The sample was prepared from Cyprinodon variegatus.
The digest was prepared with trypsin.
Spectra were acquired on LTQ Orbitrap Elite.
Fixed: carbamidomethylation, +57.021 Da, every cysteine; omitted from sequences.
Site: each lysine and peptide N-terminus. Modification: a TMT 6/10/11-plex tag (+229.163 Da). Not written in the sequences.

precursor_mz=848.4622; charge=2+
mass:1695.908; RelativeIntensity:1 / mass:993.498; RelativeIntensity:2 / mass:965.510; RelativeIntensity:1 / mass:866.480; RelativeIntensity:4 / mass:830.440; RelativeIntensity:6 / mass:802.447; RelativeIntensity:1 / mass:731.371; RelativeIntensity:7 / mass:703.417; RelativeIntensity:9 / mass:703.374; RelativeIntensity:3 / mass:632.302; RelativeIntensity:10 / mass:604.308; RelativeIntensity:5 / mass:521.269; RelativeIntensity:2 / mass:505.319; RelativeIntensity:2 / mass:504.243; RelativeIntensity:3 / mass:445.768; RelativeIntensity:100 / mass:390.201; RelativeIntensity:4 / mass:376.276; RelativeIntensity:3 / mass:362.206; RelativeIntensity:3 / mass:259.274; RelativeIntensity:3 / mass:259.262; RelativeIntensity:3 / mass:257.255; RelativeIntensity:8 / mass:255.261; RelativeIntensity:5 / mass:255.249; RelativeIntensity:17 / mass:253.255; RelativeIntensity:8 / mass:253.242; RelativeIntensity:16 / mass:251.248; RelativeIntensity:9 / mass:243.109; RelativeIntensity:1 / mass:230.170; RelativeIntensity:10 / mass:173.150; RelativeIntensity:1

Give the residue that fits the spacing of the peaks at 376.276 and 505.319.
Taking the difference yields 129.043, in agreement with glutamate (E), residue mass 129.043.

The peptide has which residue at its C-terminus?
K = lysine.

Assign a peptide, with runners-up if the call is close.
1) CNQVVYPTEK [99%]

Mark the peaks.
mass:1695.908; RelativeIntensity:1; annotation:p / mass:993.498; RelativeIntensity:2; annotation:b6 / mass:965.510; RelativeIntensity:1; annotation:a6 / mass:866.480; RelativeIntensity:4; annotation:y5 / mass:830.440; RelativeIntensity:6; annotation:b5 / mass:802.447; RelativeIntensity:1; annotation:a5 / mass:731.371; RelativeIntensity:7; annotation:b4 / mass:703.417; RelativeIntensity:9; annotation:y4 / mass:703.374; RelativeIntensity:3; annotation:a4 / mass:632.302; RelativeIntensity:10; annotation:b3 / mass:604.308; RelativeIntensity:5; annotation:a3 / mass:521.269; RelativeIntensity:2; annotation:? / mass:505.319; RelativeIntensity:2; annotation:y2 / mass:504.243; RelativeIntensity:3; annotation:b2 / mass:445.768; RelativeIntensity:100; annotation:? / mass:390.201; RelativeIntensity:4; annotation:b1 / mass:376.276; RelativeIntensity:3; annotation:y1 / mass:362.206; RelativeIntensity:3; annotation:a1 / mass:259.274; RelativeIntensity:3; annotation:? / mass:259.262; RelativeIntensity:3; annotation:? / mass:257.255; RelativeIntensity:8; annotation:? / mass:255.261; RelativeIntensity:5; annotation:? / mass:255.249; RelativeIntensity:17; annotation:? / mass:253.255; RelativeIntensity:8; annotation:? / mass:253.242; RelativeIntensity:16; annotation:? / mass:251.248; RelativeIntensity:9; annotation:? / mass:243.109; RelativeIntensity:1; annotation:? / mass:230.170; RelativeIntensity:10; annotation:cleaved tag / mass:173.150; RelativeIntensity:1; annotation:?

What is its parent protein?
LIM and SH3 domain protein 1 (A0A3Q2E3X3), residues 8 to 17; it is shared, with other genes numbering 1.

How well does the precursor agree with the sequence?
A theoretical m/z of 848.4606 puts the error at +1.8 ppm.

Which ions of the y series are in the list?
y1, y2, y4 and y5.